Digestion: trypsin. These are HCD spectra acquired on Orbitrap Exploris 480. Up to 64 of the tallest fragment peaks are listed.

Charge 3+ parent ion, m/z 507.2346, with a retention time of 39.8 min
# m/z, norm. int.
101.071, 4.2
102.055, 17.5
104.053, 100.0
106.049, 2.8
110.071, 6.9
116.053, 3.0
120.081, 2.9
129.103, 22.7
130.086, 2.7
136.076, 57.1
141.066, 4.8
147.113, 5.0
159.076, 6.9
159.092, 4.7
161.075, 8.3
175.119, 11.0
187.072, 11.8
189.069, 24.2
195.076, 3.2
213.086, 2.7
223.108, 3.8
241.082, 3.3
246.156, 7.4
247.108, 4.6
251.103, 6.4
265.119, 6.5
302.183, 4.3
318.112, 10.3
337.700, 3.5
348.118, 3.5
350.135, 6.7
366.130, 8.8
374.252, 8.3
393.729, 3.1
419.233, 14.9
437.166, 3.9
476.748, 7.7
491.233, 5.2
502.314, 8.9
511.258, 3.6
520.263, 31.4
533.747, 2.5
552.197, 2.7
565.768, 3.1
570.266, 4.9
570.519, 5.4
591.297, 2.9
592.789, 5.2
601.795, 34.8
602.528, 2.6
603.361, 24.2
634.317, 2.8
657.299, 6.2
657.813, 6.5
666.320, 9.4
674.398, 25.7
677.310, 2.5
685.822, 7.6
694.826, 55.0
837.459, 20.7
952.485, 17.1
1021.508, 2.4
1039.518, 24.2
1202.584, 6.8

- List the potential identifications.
  * MGEYSDYATQKAR (almost certain, 99%)

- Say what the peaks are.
  101.071 Q immonium | 102.055 E immonium | 104.053 M immonium | 136.076 Y immonium | 159.076 int(GE-CO) | 161.075 a_2 | 175.119 y_1 | 187.072 int(GE) | 189.069 b_2 | 223.108 int(YS-CO) | 246.156 y_2 | 251.103 int(YS) | 302.183 y_5²⁺ | 318.112 b_3 | 337.700 y_6²⁺ | 348.118 int(YSD-H2O) | 350.135 int(GEY) | 366.130 int(YSD) | 374.252 y_3 | 419.233 y_7²⁺ | 437.166 int(GEYS) | 476.748 y_8²⁺ | 502.314 y_4 | 511.258 y_9-H2O²⁺ | 520.263 y_9²⁺ | 592.789 y_10-H2O²⁺ | 601.795 y_10²⁺ | 603.361 y_5 | 666.320 y_11²⁺ | 674.398 y_6 | 685.822 y_12-H2O²⁺ | 694.826 y_12²⁺ | 837.459 y_7 | 952.485 y_8 | 1021.508 y_9-H2O | 1039.518 y_9 | 1202.584 y_10

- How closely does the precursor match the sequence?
  We calculate m/z 507.2330, so the error is +3.1 ppm.

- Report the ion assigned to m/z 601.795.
  Identity of m/z 601.795: y_10²⁺ - the last 10 residues (YSDYATQKAR), charge 2+.

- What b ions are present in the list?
  b2 and b3.